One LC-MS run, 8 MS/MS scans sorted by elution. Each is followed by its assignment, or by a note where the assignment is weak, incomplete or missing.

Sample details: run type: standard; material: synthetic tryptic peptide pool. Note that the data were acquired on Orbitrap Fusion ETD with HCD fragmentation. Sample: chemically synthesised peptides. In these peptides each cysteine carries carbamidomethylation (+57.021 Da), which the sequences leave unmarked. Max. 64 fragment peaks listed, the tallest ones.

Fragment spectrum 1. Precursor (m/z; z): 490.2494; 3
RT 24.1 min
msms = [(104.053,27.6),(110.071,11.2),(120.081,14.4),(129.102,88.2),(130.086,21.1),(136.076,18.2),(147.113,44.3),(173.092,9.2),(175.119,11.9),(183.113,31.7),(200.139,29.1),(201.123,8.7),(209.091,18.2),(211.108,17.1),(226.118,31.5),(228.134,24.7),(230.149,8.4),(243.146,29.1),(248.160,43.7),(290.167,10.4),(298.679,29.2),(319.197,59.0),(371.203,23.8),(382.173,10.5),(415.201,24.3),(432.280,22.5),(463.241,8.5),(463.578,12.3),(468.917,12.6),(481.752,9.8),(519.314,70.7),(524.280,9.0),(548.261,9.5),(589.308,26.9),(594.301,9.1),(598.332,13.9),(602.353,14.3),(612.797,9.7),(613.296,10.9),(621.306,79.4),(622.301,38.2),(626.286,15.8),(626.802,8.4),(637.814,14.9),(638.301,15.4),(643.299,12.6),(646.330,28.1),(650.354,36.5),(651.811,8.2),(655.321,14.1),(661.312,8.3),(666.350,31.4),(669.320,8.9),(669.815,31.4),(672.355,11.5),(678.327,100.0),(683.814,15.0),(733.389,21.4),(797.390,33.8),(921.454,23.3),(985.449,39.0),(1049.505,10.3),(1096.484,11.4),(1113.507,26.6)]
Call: LNKQGMM(ox)MSIATK (tentative) / LNKQGMMM(ox)SIATK (speculative)
Peak annotations for the first candidate: 104.053 is M immonium, 129.102 is y1-H2O, 130.086 is y1-NH3, 147.113 is y1, 173.092 is AT internal, 183.113 is SI-H2O internal, 200.139 is a2, 201.123 is SI internal, 211.108 is b2-NH3, 228.134 is b2, 230.149 is y2-H2O, 243.146 is NK internal, 248.160 is y2, 319.197 is y3, 371.203 is NKQ internal, 432.280 is y4, 468.917 is p-CH4SO+++, 519.314 is y5, 524.280 is b5-NH3, 589.308 is y11-CH4SO++, 612.797 is y11-NH3++, 613.296 is y11-NH3++ isotope, 621.306 is y11++, 646.330 is y12-CH4SO++, 650.354 is y6, 655.321 is b6-NH3, 669.320 is y12-H2O++, 669.815 is y12-NH3++, 672.355 is b6, 678.327 is y12++, 733.389 is y7-CH4SO, 797.390 is y7, 921.454 is y9-CH4SO, 985.449 is y9, 1049.505 is y10-CH4SO, 1096.484 is y10-NH3, 1113.507 is y10

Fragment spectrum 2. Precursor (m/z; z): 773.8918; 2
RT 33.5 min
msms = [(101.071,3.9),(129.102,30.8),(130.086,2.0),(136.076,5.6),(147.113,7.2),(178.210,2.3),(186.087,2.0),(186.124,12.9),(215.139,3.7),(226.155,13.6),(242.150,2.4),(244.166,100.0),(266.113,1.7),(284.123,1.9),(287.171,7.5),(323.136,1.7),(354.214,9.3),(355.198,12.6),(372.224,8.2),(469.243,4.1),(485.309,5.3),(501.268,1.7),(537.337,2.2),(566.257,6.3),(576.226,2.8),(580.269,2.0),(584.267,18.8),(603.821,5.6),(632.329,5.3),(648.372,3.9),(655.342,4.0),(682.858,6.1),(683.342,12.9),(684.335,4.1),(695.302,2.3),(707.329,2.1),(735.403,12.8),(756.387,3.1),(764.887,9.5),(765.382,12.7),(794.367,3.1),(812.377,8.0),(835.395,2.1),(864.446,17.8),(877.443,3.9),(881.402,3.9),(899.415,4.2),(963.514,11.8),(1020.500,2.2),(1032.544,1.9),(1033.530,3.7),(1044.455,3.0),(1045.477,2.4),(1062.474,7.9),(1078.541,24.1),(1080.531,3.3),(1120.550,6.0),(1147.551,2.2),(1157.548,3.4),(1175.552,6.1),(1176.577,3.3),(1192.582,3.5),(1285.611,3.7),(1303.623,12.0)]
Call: E(-h2o)ATGKDVESYLQPK (fair) / EAT(-h2o)GKDVESYLQPK (speculative)
Peak annotations for the first candidate: 101.071 is Q immonium, 129.102 is y1-H2O, 130.086 is y1-NH3, 136.076 is Y immonium, 147.113 is y1, 186.124 is GK internal, 226.155 is y2-H2O, 242.150 is LQ internal, 244.166 is y2, 266.113 is b3-H2O, 284.123 is b3, 287.171 is TGK internal, 323.136 is b4-H2O, 354.214 is y3-H2O, 355.198 is y3-NH3, 372.224 is y3, 469.243 is b5, 485.309 is y4, 566.257 is b6-H2O, 584.267 is b6, 603.821 is y10++, 632.329 is y11++, 648.372 is y5, 655.342 is a7, 682.858 is y12++, 683.342 is b7, 684.335 is b7 isotope, 735.403 is y6, 764.887 is p-H2O++, 765.382 is p-NH3++, 794.367 is b8-H2O, 812.377 is b8, 864.446 is y7, 881.402 is b9-H2O, 899.415 is b9, 963.514 is y8, 1044.455 is b10-H2O, 1062.474 is b10, 1078.541 is y9, 1147.551 is a11, 1157.548 is b11-H2O, 1175.552 is b11, 1285.611 is b12-H2O, 1303.623 is b12

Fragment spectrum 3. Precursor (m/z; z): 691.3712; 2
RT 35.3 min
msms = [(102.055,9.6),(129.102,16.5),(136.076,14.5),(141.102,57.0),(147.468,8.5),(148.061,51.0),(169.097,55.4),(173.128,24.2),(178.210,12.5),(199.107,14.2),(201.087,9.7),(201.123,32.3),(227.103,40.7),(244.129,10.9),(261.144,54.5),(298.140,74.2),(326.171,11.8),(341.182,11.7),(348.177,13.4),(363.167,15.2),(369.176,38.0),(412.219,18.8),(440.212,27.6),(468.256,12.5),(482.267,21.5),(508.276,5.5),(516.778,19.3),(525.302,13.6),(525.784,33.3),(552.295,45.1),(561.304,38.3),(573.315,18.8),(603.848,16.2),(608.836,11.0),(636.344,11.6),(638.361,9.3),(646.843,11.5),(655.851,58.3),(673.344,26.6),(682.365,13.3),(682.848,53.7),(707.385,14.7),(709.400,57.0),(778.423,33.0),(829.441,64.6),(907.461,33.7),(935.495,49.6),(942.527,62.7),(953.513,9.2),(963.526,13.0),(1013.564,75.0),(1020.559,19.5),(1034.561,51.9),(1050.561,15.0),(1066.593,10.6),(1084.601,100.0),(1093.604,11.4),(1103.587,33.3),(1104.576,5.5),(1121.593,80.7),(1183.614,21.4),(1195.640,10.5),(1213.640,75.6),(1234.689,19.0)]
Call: APEAALRPEVSLE (firm)
Peak annotations: 102.055 is E immonium, 141.102 is a2, 148.061 is y1, 169.097 is b2, 173.128 is SL-CO internal, 199.107 is PE-CO internal, 201.087 is EA internal, 201.123 is SL internal, 227.103 is PE internal, 261.144 is y2, 298.140 is b3, 326.171 is PEV internal, 341.182 is a4, 348.177 is y3, 369.176 is b4, 412.219 is a5, 440.212 is b5, 468.256 is b9++, 482.267 is RPEV internal, 552.295 is b11-H2O++, 561.304 is b11++, 608.836 is b12-H2O++, 638.361 is PEAALR internal, 646.843 is y12-H2O++, 655.851 is y12++, 673.344 is y6, 682.365 is p-H2O++, 709.400 is b7, 829.441 is y7, 935.495 is b9, 942.527 is y8, 1013.564 is y9, 1034.561 is b10, 1066.593 is y10-H2O, 1084.601 is y10, 1093.604 is a11, 1103.587 is b11-H2O, 1104.576 is b11-NH3, 1121.593 is b11, 1195.640 is y11-H2O, 1213.640 is y11, 1234.689 is b12

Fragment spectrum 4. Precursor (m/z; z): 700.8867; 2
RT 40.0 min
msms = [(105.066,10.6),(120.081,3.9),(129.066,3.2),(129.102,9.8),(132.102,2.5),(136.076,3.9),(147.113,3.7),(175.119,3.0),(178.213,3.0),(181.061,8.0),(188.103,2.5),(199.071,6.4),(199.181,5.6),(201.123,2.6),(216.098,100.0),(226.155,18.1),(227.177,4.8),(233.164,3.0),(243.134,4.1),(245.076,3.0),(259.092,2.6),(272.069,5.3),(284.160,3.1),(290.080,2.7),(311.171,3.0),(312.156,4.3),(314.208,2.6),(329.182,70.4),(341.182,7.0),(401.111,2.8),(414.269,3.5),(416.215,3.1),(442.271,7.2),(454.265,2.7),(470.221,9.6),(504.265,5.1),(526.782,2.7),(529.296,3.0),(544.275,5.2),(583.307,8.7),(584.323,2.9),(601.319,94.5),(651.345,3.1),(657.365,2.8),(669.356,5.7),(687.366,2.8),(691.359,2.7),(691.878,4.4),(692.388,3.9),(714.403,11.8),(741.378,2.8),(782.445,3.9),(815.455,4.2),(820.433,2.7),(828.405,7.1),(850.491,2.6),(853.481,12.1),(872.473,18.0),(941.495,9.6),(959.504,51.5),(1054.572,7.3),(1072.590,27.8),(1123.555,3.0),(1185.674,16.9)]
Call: SQLLSGTLPKDEL (tentative) / SQILSGTLPKDEL (tentative)
Peak annotations for the first candidate: 132.102 is y1, 188.103 is a2, 199.071 is b2-NH3, 199.181 is LL-CO internal, 201.123 is LS internal, 216.098 is b2, 226.155 is PK internal, 227.177 is LL internal, 243.134 is y2-H2O, 245.076 is DE internal, 311.171 is b3-H2O, 312.156 is b3-NH3, 314.208 is LLS internal, 329.182 is b3, 341.182 is PKD internal, 414.269 is a4, 442.271 is b4, 454.265 is LPKD internal, 470.221 is PKDE internal, 504.265 is y4, 529.296 is b5, 583.307 is y5-H2O, 601.319 is y5, 657.365 is y12++, 669.356 is b7-H2O, 687.366 is b7, 691.878 is p-H2O++, 692.388 is p-H2O++ isotope, 714.403 is y6, 782.445 is b8-H2O, 815.455 is y7, 872.473 is y8, 941.495 is y9-H2O, 959.504 is y9, 1054.572 is y10-H2O, 1072.590 is y10, 1185.674 is y11

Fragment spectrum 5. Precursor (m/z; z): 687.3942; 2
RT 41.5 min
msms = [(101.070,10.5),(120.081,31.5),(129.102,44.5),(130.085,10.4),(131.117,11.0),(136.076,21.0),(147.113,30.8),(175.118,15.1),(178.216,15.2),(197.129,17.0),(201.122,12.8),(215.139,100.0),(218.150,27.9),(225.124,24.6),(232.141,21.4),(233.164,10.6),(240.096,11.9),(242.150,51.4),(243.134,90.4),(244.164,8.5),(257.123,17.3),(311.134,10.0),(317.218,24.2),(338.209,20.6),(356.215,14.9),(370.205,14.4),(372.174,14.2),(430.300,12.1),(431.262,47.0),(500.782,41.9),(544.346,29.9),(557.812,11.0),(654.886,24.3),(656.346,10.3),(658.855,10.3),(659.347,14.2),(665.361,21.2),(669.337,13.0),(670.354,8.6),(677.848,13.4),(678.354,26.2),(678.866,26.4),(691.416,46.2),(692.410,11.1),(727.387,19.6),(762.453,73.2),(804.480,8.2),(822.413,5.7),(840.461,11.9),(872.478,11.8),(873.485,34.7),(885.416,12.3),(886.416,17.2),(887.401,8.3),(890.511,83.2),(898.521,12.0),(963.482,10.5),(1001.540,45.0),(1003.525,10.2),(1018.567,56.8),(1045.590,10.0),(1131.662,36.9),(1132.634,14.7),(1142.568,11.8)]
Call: EIIQQAFINVAK (firm)
Peak annotations: 101.070 is Q immonium, 120.081 is F immonium, 129.102 is y1-H2O, 130.085 is y1-NH3, 147.113 is y1, 201.122 is y2-NH3, 215.139 is a2, 218.150 is y2, 225.124 is b2-H2O, 242.150 is IQ internal, 243.134 is b2, 257.123 is QQ internal, 317.218 is y3, 338.209 is b3-H2O, 356.215 is b3, 370.205 is IQQ internal, 431.262 is y4, 544.346 is y5, 557.812 is y10-NH3++, 665.361 is b6-H2O, 691.416 is y6, 692.410 is y6 isotope, 762.453 is y7, 873.485 is y8-NH3, 890.511 is y8, 1001.540 is y9-NH3, 1018.567 is y9, 1131.662 is y10

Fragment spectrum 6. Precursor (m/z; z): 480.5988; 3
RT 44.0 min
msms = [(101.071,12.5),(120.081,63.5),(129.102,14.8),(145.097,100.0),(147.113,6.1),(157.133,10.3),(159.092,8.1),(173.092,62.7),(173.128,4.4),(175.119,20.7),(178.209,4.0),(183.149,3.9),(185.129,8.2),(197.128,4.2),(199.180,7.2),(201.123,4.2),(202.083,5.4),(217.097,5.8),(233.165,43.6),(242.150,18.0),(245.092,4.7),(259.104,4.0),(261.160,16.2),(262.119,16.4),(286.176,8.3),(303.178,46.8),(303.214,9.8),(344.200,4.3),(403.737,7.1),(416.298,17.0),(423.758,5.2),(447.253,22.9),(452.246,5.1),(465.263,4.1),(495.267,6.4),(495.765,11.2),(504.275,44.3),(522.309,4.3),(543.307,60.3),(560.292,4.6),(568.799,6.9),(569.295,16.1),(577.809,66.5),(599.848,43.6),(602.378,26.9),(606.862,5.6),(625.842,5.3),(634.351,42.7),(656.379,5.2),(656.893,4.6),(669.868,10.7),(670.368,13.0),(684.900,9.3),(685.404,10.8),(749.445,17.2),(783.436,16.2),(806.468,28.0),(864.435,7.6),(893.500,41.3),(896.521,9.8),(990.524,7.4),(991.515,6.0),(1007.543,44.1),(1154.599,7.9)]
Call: TALFNSGFWLKR (firm)
Peak annotations: 120.081 is F immonium, 145.097 is a2, 157.133 is AL-CO internal, 159.092 is W immonium, 173.092 is b2, 175.119 is y1, 185.129 is AL internal, 202.083 is NS internal, 233.165 is LF-CO internal, 259.104 is NSG internal, 261.160 is LF internal, 262.119 is FN internal, 286.176 is b3, 303.214 is y2, 403.737 is y6++, 416.298 is y3, 447.253 is y7++, 495.267 is y8-H2O++, 495.765 is y8-NH3++, 504.275 is y8++, 568.799 is y9-H2O++, 569.295 is y9-NH3++, 577.809 is y9++, 602.378 is y4, 625.842 is y10-NH3++, 634.351 is y10++, 669.868 is y11++, 670.368 is y11++ isotope, 749.445 is y5, 806.468 is y6, 893.500 is y7, 990.524 is y8-NH3, 991.515 is y8-NH3 isotope, 1007.543 is y8

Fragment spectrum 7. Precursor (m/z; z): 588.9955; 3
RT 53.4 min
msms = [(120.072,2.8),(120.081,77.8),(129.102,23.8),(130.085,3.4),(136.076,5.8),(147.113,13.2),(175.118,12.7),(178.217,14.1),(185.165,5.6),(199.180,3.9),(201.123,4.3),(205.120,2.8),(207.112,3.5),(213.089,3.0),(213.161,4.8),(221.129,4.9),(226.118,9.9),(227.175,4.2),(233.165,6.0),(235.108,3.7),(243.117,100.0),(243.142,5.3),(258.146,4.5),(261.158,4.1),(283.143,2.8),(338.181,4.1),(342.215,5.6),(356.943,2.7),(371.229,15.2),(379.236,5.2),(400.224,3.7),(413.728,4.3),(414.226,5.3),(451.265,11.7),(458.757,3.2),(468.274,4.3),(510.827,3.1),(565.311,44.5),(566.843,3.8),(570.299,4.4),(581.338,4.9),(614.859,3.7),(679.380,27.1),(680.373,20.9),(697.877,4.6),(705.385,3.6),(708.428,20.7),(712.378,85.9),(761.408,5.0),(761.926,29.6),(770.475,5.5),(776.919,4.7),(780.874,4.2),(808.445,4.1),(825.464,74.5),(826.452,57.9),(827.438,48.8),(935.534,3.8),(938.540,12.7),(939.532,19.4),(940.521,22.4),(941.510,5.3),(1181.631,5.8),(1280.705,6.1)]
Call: KEIPPN(deam)FLLFNLYR (fair)
Peak annotations: 120.081 is F immonium, 136.076 is Y immonium, 175.118 is y1, 199.180 is LL-CO internal, 213.089 is PN(deam) internal, 227.175 is LL internal, 233.165 is FL-CO internal, 258.146 is b2, 261.158 is FL internal, 338.181 is y2, 371.229 is b3, 414.226 is b7++, 451.265 is y3, 468.274 is b4, 565.311 is y4, 570.299 is PPN(deam)FL internal, 680.373 is b6, 697.877 is y11++, 705.385 is b12-H2O++, 712.378 is y5, 808.445 is y6-NH3, 825.464 is y6, 827.438 is b7, 938.540 is y7, 940.521 is b8, 941.510 is b8 isotope

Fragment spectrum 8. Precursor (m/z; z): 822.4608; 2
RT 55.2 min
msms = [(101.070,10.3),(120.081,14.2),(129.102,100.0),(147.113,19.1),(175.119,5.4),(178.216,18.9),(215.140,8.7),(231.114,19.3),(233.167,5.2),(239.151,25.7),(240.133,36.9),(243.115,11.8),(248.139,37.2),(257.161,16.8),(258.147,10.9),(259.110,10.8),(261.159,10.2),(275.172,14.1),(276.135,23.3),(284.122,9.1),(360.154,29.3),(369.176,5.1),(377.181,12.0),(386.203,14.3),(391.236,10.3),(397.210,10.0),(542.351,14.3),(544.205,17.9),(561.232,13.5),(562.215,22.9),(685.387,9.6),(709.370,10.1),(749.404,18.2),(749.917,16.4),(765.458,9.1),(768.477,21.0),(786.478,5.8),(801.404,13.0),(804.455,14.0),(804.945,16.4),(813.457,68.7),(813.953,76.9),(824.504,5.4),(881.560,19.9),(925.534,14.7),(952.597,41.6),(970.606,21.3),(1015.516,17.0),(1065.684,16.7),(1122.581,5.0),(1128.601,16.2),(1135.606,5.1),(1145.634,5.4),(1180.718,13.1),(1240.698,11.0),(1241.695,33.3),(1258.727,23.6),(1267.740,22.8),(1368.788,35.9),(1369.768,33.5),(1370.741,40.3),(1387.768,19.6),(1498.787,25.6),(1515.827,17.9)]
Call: QFTSDIALRLLE(-h2o)QK (good)
Peak annotations: 101.070 is a1, 120.081 is F immonium, 129.102 is y1-H2O, 147.113 is y1, 248.139 is a2, 257.161 is y2-H2O, 258.147 is y2-NH3, 259.110 is b2-NH3, 275.172 is y2, 276.135 is b2, 360.154 is b3-NH3, 369.176 is y3-NH3, 377.181 is b3, 386.203 is y3, 561.232 is b5-H2O, 562.215 is b5-NH3, 685.387 is b12++, 749.404 is b13++, 749.917 is y13-NH3++, 768.477 is y6, 813.457 is p-H2O++, 813.953 is p-NH3++, 881.560 is y7, 952.597 is y8, 1015.516 is b9-NH3, 1065.684 is y9, 1128.601 is b10-NH3, 1145.634 is b10, 1180.718 is y10, 1240.698 is b11-H2O, 1241.695 is b11-NH3, 1258.727 is b11, 1267.740 is y11, 1368.788 is y12, 1369.768 is b12, 1515.827 is y13